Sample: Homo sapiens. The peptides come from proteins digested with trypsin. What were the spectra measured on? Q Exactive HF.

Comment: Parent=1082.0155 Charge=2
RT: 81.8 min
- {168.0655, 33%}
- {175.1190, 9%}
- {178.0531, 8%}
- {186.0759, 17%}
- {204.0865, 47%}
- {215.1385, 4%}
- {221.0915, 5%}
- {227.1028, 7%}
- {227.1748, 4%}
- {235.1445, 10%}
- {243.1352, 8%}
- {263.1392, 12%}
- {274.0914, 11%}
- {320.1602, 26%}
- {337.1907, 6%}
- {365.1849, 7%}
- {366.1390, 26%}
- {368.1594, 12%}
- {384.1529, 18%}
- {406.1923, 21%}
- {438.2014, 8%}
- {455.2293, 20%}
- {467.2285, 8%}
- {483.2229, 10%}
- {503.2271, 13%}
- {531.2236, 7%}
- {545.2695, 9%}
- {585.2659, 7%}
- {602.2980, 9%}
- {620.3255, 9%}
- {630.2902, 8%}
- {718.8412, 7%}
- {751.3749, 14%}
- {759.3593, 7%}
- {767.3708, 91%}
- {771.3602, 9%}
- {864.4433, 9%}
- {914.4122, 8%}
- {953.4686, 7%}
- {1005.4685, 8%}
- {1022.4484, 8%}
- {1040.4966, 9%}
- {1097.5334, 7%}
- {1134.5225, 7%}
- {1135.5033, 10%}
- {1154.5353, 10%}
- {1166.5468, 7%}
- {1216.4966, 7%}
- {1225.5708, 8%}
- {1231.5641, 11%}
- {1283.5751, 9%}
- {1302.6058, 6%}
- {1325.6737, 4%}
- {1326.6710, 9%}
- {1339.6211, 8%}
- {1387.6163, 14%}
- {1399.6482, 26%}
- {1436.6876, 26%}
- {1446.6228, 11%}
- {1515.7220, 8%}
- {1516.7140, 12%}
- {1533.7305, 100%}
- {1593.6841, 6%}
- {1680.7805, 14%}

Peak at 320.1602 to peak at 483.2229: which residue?
The interval measures 163.0627 and matches tyrosine (Y), residue mass 163.0633.

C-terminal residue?
It is lysine (K).

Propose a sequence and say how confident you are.
VYGYFPPNGQSWFTISGDK
Conf.: 0.99

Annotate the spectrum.
406.1923	y4
620.3255	y6
953.4686	y8
1040.4966	y9
1225.5708	y11
1339.6211	y12
1436.6876	y13
718.8412	y13^2
1533.7305	y14
767.3708	y14^2
1680.7805	y15
263.1392	b2
320.1602	b3
483.2229	b4
630.2902	b5
1515.7220	y14-H2O
1516.7140	y14-NH3
235.1445	a2
455.2293	a4
602.2980	a5
215.1385	int. TI
221.0915	int. YG
368.1594	int. GYF
384.1529	int. YGY
531.2236	int. YGYF

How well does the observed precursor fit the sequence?
Error in ppm: +2.6 (calculated m/z 1082.0127).

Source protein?
Phosphatidylinositol-glycan-specific phospholipase D (GPLD1, P80108), residues 624 to 642.